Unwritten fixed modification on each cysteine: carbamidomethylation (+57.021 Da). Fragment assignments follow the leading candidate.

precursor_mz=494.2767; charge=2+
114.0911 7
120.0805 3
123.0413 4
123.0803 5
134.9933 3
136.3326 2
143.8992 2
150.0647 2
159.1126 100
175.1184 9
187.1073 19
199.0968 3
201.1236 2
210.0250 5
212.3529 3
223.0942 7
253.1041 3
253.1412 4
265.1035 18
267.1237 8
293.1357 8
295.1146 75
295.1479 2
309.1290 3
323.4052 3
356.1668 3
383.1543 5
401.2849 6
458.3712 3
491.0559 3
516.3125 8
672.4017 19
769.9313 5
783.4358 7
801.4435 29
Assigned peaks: 159.1126 is a2, 801.4435 is y7, 672.4017 is y6, 187.1073 is b2, 175.1184 is y1, 516.3125 is y4, 783.4358 is y7-18, 401.2849 is y3
Best candidate: SVEGVDLLR
Certainty: very high
Formula: C42H74N12O15
Monoisotopic mass: 986.5397 Da
Precursor error: -0.8 ppm
Cleavages seen: 5 of 8

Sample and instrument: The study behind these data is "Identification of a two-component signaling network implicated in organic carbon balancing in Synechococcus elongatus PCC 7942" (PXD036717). The material is from Synechococcus elongatus PCC 7942 = FACHB-805. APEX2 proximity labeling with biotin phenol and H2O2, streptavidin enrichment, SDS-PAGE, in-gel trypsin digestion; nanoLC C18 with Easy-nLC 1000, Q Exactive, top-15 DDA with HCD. Recorded for this sample: strain: PCC 7942; material: cells; genotype: sucrose export strain (CscB-SPS); extract: streptavidin-enriched biotinylated proteins; comparison: ManS-APEX2 bait versus parent strain without fusion. Enzyme: trypsin. Instrument: Q Exactive. Charge deconvolution was applied to those fragments whose charge was readable.